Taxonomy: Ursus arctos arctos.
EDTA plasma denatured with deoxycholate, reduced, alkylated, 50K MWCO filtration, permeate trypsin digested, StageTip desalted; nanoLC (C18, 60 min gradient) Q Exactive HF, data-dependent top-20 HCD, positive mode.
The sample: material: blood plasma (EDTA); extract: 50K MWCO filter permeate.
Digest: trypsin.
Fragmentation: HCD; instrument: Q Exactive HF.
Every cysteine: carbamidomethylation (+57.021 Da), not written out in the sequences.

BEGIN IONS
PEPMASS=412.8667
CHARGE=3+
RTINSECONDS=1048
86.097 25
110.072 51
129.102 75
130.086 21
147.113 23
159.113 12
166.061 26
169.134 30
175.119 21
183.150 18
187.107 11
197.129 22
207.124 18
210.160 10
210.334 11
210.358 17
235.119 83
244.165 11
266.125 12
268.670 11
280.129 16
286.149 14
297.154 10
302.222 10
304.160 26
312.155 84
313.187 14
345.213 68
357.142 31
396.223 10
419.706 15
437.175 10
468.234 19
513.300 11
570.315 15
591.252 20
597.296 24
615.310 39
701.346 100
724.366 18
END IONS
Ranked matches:
1) VSDPHPGSDPTK	99%
Modifications: none
Elemental formula: C52H81N15O20
Calculated monoisotopic mass: 1235.5782 Da
Error: +0.0 ppm
Backbone bonds with an ion: 6 of 11
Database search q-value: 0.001
Precursor neutral mass: 1235.578 Da
Residues the ladder does not order: V1-S2, P6-D9, P10-T11
Explained peaks: [(110.072, "H immonium"), (129.102, "y1-H2O+"), (130.086, "y1-NH3+"), (147.113, "y1+"), (159.113, "a2+"), (187.107, "b2+"), (345.213, "y3+"), (357.142, "internal PGSD"), (419.706, "y8++"), (437.175, "internal SDPH"), (468.234, "y9++"), (591.252, "internal PHPGSD"), (701.346, "y7+")]